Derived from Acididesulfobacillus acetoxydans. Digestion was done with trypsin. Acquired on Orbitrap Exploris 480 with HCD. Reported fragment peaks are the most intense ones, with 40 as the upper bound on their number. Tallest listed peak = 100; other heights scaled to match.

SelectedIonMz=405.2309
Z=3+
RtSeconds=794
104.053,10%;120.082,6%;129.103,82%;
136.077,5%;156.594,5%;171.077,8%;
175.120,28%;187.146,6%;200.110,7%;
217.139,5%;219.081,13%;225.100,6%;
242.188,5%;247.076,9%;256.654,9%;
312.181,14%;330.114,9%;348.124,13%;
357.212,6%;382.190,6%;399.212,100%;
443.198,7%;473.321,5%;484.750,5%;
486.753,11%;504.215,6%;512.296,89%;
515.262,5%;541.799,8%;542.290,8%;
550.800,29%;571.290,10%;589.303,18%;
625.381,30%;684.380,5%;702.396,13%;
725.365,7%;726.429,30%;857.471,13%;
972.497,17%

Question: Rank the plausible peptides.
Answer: IKDMTLLSHR (99%)

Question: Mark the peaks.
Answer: imm(M) at 104.05; y2++ at 156.59; y1+ at 175.12; y3++ at 200.11; int(DM-CO) at 219.08; int(SH) at 225.10; b2+ at 242.19; int(DM) at 247.08; y4++ at 256.65; y2+ at 312.18; int(DMT-H2O) at 330.11; int(DMT) at 348.12; b3+ at 357.21; y3-NH3+ at 382.19; y3+ at 399.21; y8++ at 486.75; y4+ at 512.30; y9-H2O++ at 541.80; y9-NH3++ at 542.29; y9++ at 550.80; b5-H2O+ at 571.29; b5+ at 589.30; y5+ at 625.38; b6-H2O+ at 684.38; b6+ at 702.40; y6+ at 726.43; y7+ at 857.47; y8+ at 972.50